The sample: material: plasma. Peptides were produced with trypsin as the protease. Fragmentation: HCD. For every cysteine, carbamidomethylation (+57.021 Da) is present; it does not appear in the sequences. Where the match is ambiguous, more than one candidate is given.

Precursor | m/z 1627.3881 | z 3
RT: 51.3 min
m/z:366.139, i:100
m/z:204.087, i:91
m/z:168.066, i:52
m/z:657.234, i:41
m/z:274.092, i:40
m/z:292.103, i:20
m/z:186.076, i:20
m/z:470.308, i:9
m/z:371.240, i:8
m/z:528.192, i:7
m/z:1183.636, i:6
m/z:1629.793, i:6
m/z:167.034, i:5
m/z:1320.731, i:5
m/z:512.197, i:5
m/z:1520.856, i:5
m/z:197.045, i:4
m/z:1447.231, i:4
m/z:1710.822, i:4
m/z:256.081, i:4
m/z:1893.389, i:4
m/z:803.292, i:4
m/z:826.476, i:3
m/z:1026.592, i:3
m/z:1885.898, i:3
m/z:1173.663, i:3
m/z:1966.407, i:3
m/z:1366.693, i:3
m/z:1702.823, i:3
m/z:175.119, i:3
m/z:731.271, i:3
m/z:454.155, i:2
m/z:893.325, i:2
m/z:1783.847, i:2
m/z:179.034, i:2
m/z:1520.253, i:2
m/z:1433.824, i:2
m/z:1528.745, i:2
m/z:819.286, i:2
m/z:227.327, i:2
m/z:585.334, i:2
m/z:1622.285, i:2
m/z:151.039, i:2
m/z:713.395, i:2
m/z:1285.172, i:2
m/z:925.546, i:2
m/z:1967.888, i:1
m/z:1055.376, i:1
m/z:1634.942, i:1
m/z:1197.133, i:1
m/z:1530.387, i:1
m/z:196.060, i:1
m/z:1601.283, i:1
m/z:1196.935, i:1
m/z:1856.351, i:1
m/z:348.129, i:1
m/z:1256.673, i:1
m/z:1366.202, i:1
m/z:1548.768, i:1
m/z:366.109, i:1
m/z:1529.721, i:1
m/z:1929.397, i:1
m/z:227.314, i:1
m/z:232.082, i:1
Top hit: VSN[Glycan:HexNAc5Hex6Fuc1NeuAc2]QTLSLFFTVLQDVPVR isolated at M+1 (0.90)
Modified residues: an N-glycan of composition HexNAc5Hex6Fuc1NeuAc2 on N3 | Explained intensity: 84% | Cleavages seen: 12 of 18 | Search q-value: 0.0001 | Order not shown by the fragments: V1-L6, P17-V18
Identified fragments:
ion	m/z
HexHexNAc	366.139
HexNAc	204.087
HexNAc-2H2O	168.066
HexHexNAcNeuAc	657.234
NeuAc-H2O	274.092
NeuAc	292.103
HexNAc-H2O	186.076
y4	470.308
y3	371.240
Hex2HexNAc	528.192
Y1^2	1183.636
y11	1320.731
HexHexNAcFuc	512.197
y13	1520.856
Y4^2	1447.231
y7	826.476
y9	1026.592
y10	1173.663
Y3^2 iso1	1366.693
y1	175.119
y12	1433.824
y5	585.334
y6	713.395
Y2^2	1285.172
y8	925.546
Y1+Fuc^2	1256.673
Y3^2	1366.202